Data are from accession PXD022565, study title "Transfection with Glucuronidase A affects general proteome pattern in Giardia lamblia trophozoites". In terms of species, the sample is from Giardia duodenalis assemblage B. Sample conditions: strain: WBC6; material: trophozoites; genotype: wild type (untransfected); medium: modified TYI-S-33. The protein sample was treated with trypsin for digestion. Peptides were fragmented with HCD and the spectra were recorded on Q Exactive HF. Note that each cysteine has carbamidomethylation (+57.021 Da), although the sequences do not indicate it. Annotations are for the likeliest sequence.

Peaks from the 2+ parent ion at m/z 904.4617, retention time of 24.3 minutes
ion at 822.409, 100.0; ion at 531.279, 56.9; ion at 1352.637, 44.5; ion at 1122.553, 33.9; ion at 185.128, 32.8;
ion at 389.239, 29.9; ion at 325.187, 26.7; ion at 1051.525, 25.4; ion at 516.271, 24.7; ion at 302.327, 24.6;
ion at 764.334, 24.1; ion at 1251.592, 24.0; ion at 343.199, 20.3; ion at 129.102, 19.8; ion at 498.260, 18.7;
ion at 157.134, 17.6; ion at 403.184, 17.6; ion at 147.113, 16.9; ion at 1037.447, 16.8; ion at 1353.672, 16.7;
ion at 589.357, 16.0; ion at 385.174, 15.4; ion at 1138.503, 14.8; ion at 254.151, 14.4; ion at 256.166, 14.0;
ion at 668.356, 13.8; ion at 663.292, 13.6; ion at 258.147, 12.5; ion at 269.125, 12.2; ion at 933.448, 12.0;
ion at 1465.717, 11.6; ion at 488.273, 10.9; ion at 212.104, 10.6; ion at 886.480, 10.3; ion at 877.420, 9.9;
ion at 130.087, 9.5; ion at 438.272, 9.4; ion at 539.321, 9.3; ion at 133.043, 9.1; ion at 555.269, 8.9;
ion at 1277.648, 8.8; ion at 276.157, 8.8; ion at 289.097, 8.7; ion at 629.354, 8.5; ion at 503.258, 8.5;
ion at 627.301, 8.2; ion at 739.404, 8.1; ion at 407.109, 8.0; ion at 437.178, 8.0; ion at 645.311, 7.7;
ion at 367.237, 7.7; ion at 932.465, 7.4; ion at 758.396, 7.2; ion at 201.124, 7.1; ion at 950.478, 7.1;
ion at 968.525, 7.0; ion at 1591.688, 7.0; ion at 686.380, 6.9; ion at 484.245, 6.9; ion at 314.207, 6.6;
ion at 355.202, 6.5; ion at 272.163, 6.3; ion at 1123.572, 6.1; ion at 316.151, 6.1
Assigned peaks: y(1)+ +K = 147.113, y(2)+ +E = 276.157, y(5)+ +PSA = 531.279, y(8)+ +PGH = 822.409, y(9)+ +Q = 950.478, y(10)+ +T = 1051.525, y(11)+ +A = 1122.553, y(12)+ +E = 1251.592, y(13)+ +T = 1352.637, y(14)+ +L = 1465.717, b(2)+ +AI = 185.128, b(3)+ +A = 256.166, b(4)+ +S = 343.199, b(7)+ +LTE = 686.380, b(13)+ = 1277.648, y(1)-H2O+ = 129.102, y(1)-NH3+ = 130.087, y(2)-H2O+ = 258.147, y(9)-H2O+ = 932.465, y(9)-NH3+ = 933.448, b(4)-H2O+ = 325.187, b(5)-H2O+ = 438.272, b(6)-H2O+ = 539.321, b(7)-H2O+ = 668.356, b(8)-H2O+ = 739.404, b(12)-NH3+ = 1123.572, a(2)+ = 157.134, internal-SL = 201.124, internal-IAS-H2O = 254.151, internal-IAS = 272.163, internal-PSAE = 385.174, internal-TEAT = 403.184
Potential peptides:
- AIASLTEATQPGHPSAEK | firm, 99%
Mods: none | Formula: C77H126N22O28 | Calculated mass: 1806.9112 Da | Mass error: -1.3 ppm | Explained intensity: 62% | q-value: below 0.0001 | Measured neutral mass: 1806.909 Da | Residues whose order the peaks leave open: A1-I2, P11-H13, P14-A16